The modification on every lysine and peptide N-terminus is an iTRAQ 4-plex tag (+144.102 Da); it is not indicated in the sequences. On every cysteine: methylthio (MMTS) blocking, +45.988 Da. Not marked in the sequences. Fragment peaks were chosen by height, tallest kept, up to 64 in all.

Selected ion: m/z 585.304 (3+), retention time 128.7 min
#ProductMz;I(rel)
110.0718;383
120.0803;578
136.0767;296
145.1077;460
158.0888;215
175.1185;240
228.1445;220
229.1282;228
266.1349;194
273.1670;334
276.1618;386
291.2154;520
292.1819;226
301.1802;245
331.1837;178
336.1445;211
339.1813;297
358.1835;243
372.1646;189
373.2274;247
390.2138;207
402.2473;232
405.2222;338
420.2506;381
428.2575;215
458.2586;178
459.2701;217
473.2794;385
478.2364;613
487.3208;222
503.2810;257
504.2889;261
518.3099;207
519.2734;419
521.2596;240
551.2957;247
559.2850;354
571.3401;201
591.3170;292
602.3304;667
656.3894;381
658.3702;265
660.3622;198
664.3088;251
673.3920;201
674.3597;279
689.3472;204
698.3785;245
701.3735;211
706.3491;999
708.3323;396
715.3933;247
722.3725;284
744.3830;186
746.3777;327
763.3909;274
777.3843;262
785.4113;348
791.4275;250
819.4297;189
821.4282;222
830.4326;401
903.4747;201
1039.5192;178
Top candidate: FADIDAFDIEVQAR (confident, 99%)
Share of listed intensity explained: 33%; Bond coverage: 10 of 13
Fragment ions:
120.0803	immonium F
145.1077	whole tag
158.0888	y1-NH3
175.1185	y1
228.1445	y2-H2O
229.1282	y2-NH3
292.1819	b1
473.2794	y4
478.2364	b3
591.3170	b4
602.3304	y5
698.3785	y6-NH3
706.3491	b5
715.3933	y6
777.3843	b6
830.4326	y7

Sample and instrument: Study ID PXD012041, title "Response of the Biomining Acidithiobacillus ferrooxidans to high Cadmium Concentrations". The specimen is from Acidithiobacillus ferrooxidans ATCC 53993. Sample conditions: strain: ATCC 53993; material: cells; itraq mix: control (114), adapted to 100 mM CdSO4 (115), 60 min shock in 75 mM CdSO4 (116). Digestion: trypsin. The instrument in this experiment was TripleTOF 5600.